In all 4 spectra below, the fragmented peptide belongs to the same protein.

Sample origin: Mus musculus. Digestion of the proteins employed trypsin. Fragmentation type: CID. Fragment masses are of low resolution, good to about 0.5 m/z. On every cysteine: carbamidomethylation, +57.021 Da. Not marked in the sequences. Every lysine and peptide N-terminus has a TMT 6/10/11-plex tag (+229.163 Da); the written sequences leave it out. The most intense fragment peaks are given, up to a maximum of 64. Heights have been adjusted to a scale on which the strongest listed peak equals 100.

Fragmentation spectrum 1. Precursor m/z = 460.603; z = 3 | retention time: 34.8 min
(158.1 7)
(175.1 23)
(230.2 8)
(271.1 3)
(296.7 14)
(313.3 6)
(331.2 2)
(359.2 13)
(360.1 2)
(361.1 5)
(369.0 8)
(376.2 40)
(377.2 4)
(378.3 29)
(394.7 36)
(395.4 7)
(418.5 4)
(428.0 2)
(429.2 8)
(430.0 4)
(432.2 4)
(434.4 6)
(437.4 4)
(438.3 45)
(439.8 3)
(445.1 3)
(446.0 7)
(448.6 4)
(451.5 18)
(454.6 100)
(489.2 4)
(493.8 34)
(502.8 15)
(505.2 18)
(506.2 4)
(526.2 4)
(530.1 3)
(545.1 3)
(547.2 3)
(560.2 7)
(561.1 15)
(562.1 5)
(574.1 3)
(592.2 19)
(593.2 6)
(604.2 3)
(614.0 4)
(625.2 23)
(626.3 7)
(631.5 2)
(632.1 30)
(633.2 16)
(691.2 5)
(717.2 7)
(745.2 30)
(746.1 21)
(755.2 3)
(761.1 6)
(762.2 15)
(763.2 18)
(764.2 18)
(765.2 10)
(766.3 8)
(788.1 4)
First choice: GAPAVYSEK, probability 99%
Fragment annotation:
mz,ion
454.6,precursor-18^3
438.3,b7^2
376.2,y1
394.7,b6^2
493.8,b8-18^2
378.3,y4^2
625.2,b5
592.2,y3
505.2,y2
502.8,b8^2 or y7-18^2
296.7,y3^2
359.2,y1-17
429.2,b7-18^2
626.3,b5+i
593.2,y3+i
377.2,y1+i
526.2,b4
506.2,y2+i
755.2,y4
547.2,y8^2
360.1,y1-17+i

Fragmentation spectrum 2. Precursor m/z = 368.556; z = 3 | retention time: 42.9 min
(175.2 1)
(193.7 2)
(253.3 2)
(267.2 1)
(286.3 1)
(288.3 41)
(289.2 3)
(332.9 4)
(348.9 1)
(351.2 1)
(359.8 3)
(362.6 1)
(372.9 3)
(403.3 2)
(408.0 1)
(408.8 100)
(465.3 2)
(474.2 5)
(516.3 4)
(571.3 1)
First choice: RFPADLR, probability 99%
Fragment annotation:
mz,ion
408.8,b5^2
288.3,y2
474.2,y4
516.3,b2-17
359.8,y6^2

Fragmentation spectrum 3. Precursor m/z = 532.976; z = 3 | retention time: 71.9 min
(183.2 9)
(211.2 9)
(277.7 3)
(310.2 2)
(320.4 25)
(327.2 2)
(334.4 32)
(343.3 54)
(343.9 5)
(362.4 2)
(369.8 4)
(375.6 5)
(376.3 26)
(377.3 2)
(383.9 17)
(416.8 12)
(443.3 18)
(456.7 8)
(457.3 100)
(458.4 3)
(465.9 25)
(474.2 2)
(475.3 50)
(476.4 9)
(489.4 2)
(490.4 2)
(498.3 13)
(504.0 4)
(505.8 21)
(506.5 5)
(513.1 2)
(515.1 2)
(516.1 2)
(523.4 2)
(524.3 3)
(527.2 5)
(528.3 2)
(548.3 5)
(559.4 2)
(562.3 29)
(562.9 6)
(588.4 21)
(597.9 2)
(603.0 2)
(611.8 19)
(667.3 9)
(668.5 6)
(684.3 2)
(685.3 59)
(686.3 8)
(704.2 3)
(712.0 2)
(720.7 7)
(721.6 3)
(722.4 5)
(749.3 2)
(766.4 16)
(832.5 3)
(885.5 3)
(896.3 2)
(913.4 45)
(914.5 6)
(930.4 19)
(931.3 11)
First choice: VQPIPELSELSR, probability 95%
Fragment annotation:
mz,ion
457.3,b2
334.4,b4^2
562.3,y10-17^2 or y10-18^2
465.9,y8^2
930.4,y8
611.8,b9^2
931.3,y8+i
667.3,b4
704.2,y6
458.4,b2+i
712.0,b11^2

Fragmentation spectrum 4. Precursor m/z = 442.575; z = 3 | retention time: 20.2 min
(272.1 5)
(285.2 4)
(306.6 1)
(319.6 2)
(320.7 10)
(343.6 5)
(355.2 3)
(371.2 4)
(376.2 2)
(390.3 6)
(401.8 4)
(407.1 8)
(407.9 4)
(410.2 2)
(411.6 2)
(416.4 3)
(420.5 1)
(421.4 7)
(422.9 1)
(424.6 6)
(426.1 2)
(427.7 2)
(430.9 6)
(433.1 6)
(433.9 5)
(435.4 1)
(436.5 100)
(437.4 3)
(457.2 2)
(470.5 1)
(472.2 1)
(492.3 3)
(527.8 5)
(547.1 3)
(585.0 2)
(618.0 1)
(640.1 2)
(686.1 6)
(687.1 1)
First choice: QNPATQNAPR, probability 99%
Fragment annotation:
mz,ion
436.5,precursor-18^3
320.7,b4^2
686.1,y6
343.6,y6^2
527.8,b8^2
272.1,y2
492.3,b7^2
687.1,y6+i

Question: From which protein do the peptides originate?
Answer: Unconventional myosin-XVIIIa (Myo18a, Q9JMH9).